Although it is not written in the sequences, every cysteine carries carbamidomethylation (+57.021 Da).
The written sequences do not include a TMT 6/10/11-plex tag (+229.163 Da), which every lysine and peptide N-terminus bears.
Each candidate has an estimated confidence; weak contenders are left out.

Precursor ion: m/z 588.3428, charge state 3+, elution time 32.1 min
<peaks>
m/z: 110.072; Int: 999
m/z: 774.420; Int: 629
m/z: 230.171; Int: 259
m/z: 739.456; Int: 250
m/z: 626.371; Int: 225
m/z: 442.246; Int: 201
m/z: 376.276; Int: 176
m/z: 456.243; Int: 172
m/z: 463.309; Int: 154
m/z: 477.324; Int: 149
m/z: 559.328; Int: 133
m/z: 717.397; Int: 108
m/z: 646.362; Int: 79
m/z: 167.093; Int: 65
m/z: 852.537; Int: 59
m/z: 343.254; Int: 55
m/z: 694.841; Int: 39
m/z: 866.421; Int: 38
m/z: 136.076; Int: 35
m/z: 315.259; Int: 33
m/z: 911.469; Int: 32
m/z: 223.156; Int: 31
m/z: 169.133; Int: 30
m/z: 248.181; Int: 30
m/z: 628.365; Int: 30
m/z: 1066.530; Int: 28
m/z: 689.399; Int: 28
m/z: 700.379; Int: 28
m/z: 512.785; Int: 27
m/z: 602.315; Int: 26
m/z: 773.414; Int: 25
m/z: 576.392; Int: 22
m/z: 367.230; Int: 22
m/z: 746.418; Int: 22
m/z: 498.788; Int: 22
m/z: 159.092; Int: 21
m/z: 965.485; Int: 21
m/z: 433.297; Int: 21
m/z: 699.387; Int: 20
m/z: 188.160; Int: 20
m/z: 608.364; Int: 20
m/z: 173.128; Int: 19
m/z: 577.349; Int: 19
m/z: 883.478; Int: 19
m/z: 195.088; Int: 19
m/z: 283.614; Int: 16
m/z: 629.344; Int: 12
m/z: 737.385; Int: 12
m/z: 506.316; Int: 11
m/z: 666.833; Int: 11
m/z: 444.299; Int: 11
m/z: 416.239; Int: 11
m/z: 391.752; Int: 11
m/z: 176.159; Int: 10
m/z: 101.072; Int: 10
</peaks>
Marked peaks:
imm H	110.072
b6	774.420
intact tag	230.171
y4	739.456
y3	626.371
y1	376.276
b7^2+	456.243
y2	463.309
b3	559.328
b5	717.397
b4	646.362
GH-CO internal	167.093
y5	852.537
b1	343.254
imm Y	136.076
a1	315.259
a5	689.399
b8^2+	512.785
b5-H2O	699.387
y3-H2O	608.364
GH internal	195.088
b2	444.299
Best match: ITDSAGHILYSK
Match confidence: 99%
Mods: only the fixed ones
Molecular formula: C74[13C]8H133N17[15N]2O23
Explained intensity: 78%
Backbone bonds with an ion: 11 of 11
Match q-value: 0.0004
Protein match: Transmembrane emp24 domain-containing protein 10 (TMED10, P49755)
Species: Homo sapiens
Order not shown by the fragments: none

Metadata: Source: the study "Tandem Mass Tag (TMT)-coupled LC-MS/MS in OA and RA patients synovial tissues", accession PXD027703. Sample: Homo sapiens. Conditions of this sample: run type: fraction series; material: synovial tissue; mixed groups: rheumatoid arthritis pools and osteoarthritis pools; extract: high pH reversed-phase peptide fraction. Proteins were digested with trypsin. Spectra from Q Exactive, fragmentation method HCD.